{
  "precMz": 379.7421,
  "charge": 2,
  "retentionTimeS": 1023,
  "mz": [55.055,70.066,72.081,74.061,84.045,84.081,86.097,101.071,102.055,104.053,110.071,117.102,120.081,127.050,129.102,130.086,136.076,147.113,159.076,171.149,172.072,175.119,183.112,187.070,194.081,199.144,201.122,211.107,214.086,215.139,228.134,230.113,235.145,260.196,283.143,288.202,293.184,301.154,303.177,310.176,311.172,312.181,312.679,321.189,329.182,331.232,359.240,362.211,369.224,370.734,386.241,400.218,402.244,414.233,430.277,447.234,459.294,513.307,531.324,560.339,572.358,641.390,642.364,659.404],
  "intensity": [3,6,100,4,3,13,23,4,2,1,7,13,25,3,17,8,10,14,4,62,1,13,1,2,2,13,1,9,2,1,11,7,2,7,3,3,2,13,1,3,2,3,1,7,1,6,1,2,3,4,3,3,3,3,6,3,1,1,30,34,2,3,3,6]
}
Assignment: VVTQAIK (near certain, 99%)
Modified residues: none
Theoretical neutral mass: 757.4698 Da
Mass error: -0.2 ppm
Matched intensity: 61%
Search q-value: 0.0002
Labelled peaks:
72.08 immonium V
74.06 immonium T
84.05 immonium Q-NH3
84.08 immonium K-NH3
86.10 immonium L/I
101.07 immonium Q
129.10 y1-H2O
130.09 y1-NH3
147.11 y1
171.15 a2
183.11 internal VT-H2O
199.14 b2
201.12 internal VT
230.11 internal TQ
260.20 y2
331.23 y3
370.73 p-H2O^2
414.23 internal TQAI
459.29 y4
560.34 y5
641.39 y6-H2O
659.40 y6
Probable co-eluting peptide: VQTAALR, 2+, precursor 379.73. Ions: y1 175.12, b2 228.13, y2 288.20, b3 329.18, y3 359.24, b4 400.22, y4 430.28, y5 531.32

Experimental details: Sample origin: Nasonia vitripennis. Cleaved with trypsin. Analysis was carried out on Q Exactive HF.